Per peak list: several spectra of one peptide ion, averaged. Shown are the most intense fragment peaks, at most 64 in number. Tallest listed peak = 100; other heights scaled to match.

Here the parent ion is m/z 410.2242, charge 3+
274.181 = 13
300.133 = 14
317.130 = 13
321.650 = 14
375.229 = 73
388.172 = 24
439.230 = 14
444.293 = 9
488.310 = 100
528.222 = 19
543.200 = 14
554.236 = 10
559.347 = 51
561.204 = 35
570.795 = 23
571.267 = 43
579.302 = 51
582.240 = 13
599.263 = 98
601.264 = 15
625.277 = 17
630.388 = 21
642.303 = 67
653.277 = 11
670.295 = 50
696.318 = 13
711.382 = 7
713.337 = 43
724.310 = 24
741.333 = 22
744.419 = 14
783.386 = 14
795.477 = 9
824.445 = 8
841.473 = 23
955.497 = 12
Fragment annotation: y2 (274.181) | y3 (375.229) | y4 (488.310) | y5 (559.347) | y6 (630.388) | y7 (744.419) | y8 (841.473) | y10^2 (579.302) | b3 (388.172) | b5 (599.263) | b5^2 (300.133) | b6 (670.295) | b7 (741.333) | y8-17 (824.445) | y10-17^2 (570.795) | b5-17 (582.240) | b6-17 (653.277) | b7-17 (724.310) | a5 (571.267) | a6 (642.303) | a7 (713.337) | internal C[Carbamidomethyl]R (317.130) | internal RPNA (439.230) | internal C[Carbamidomethyl]RPN (528.222)
Assignment: AC[Carbamidomethyl]RPNAALTVR [high, 99%]
Modified residues: carbamidomethylation on C2; Share of listed intensity explained: 83%; Backbone bonds with an ion: 8 of 10; Order taken from the database: C2-R3, V10-R11

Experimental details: Organism(s): Zea mays. The method of fragmentation was CID.